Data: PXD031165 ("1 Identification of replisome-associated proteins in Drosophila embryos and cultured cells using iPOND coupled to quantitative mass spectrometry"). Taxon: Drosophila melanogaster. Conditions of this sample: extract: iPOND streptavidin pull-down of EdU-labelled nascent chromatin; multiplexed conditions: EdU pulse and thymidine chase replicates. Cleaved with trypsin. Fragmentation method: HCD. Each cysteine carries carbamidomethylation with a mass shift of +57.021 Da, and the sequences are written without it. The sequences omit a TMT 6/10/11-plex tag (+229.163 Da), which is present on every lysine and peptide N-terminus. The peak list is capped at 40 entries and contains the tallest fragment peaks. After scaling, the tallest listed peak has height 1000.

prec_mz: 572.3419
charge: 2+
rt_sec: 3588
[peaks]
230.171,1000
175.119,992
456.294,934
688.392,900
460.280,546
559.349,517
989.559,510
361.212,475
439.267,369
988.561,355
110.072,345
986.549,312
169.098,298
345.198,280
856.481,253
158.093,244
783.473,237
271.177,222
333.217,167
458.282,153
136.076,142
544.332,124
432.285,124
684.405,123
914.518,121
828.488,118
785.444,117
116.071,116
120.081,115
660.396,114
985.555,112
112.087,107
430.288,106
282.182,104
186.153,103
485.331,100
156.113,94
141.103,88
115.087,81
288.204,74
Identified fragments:
mz,ion
112.087,imm. R-NH3
141.103,int(PA-CO)
158.093,y1-NH3
169.098,int(PA)
175.119,y1
230.171,cleaved tag
271.177,y2-NH3
282.182,int(PAI)
288.204,y2
333.217,a1
361.212,b1
432.285,a2
439.267,y4-NH3
456.294,y4
460.280,b2
559.349,b3
660.396,a4
684.405,y6
688.392,b4
783.473,y7
785.444,b5
828.488,a6
856.481,b6
Assignment: MVVEPAIR (confidence 0.99)
Elemental formula: C48[13C]4H91N12[15N]O13S | Precursor error: +0.7 ppm | Intensity explained: 72% | Bond coverage: 7 of 7 | Organism: Drosophila melanogaster | Measured neutral mass: 1142.669 Da